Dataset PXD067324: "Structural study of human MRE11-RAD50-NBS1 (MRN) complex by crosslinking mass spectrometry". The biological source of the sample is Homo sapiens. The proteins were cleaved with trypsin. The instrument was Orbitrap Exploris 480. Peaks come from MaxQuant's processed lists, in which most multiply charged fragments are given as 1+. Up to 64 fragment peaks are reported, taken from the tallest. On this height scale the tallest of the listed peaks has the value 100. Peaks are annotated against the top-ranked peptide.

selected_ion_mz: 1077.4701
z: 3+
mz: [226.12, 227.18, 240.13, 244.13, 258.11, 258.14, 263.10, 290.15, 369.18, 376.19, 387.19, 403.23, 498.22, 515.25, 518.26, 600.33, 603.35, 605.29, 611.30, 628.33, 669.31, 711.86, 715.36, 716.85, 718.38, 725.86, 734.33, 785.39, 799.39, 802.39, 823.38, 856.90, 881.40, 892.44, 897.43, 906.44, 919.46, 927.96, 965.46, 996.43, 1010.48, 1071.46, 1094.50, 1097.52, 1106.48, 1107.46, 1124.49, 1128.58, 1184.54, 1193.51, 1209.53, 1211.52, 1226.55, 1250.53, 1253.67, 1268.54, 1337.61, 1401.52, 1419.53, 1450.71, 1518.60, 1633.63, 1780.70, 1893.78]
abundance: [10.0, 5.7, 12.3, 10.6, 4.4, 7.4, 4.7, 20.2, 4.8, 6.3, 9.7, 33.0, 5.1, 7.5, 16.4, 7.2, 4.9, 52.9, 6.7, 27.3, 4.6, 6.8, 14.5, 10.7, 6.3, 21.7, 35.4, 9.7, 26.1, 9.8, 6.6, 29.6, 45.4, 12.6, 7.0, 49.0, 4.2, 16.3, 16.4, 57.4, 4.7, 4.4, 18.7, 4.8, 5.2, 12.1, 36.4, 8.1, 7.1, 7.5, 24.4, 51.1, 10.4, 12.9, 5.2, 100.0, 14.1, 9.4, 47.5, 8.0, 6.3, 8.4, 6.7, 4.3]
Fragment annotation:
| m/z | ion |
|---|---|
| 240.13 | b2-H2O |
| 244.13 | internal DK |
| 258.11 | internal EQ |
| 258.14 | b2 |
| 263.10 | internal FD |
| 290.15 | y2 |
| 369.18 | b3-H2O |
| 376.19 | internal LFD |
| 387.19 | b3 |
| 403.23 | y3 |
| 498.22 | b4-NH3 |
| 515.25 | b4 |
| 518.26 | y4 |
| 600.33 | a5 |
| 605.29 | y5 |
| 611.30 | b5-NH3 |
| 628.33 | b5 |
| 669.31 | b11(2+) |
| 715.36 | b6 |
| 716.85 | b12-H2O(2+) |
| 725.86 | b12(2+) |
| 734.33 | y6 |
| 799.39 | b13(2+) |
| 802.39 | b7 |
| 856.90 | b14(2+) |
| 881.40 | y7 |
| 897.43 | b15-H2O(2+) |
| 906.44 | b15(2+) |
| 965.46 | b8 |
| 996.43 | y8 |
| 1071.46 | prec-H2O(3+) |
| 1094.50 | b9 |
| 1106.48 | y9-H2O |
| 1107.46 | y9-NH3 |
| 1124.49 | y9 |
| 1193.51 | y10-H2O |
| 1209.53 | b10 |
| 1211.52 | y10 |
| 1250.53 | y11-H2O |
| 1268.54 | y11 |
| 1337.61 | b11 |
| 1401.52 | y12-H2O |
| 1419.53 | y12 |
| 1450.71 | b12 |
| 1518.60 | y13 |
| 1633.63 | y14 |
| 1780.70 | y15 |
| 1893.78 | y16 |
ID: KEEQLSSYEDKLFDVC(triox)GSQDFESDLDR (strong, 90%)
Modified residues: trioxidation on C16
Monoisotopic mass: 3229.3881 Da
Explained intensity: 88%
Bond coverage: 24 of 26
Species: Homo sapiens